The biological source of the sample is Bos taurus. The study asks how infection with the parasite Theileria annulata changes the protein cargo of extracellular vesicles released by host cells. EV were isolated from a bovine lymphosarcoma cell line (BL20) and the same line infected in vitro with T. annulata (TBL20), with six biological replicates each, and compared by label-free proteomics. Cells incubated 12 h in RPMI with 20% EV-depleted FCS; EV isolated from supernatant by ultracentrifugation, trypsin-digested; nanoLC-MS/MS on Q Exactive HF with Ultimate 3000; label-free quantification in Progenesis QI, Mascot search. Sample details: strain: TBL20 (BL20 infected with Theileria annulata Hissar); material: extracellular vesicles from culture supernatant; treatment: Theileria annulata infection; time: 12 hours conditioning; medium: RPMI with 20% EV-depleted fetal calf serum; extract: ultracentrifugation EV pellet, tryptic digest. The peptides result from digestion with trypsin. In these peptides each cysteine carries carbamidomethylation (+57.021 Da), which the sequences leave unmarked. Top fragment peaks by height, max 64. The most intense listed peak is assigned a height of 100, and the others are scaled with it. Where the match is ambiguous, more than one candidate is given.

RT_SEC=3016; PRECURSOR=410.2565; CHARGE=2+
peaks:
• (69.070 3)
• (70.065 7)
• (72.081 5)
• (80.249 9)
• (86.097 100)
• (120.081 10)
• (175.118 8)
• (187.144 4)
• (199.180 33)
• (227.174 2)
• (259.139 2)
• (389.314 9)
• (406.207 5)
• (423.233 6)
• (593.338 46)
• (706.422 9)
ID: IIGIFTR
ID confidence: highly likely, 95%
PTMs: none | Matched intensity: 86% | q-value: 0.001 | Source protein: ATP binding cassette subfamily B member 1 (ABCB1, A0A3Q1MAB2) | Protein positions: 730-736 | Precursor neutral mass: 818.498 Da | Order taken from the database: G3-I4, F5-T6
Marked peaks: 86.097 = imm L/I, 120.081 = imm F, 175.118 = y1, 199.180 = a2, 227.174 = b2, 259.139 = y2-NH3, 406.207 = y3-NH3, 423.233 = y3, 593.338 = y5, 706.422 = y6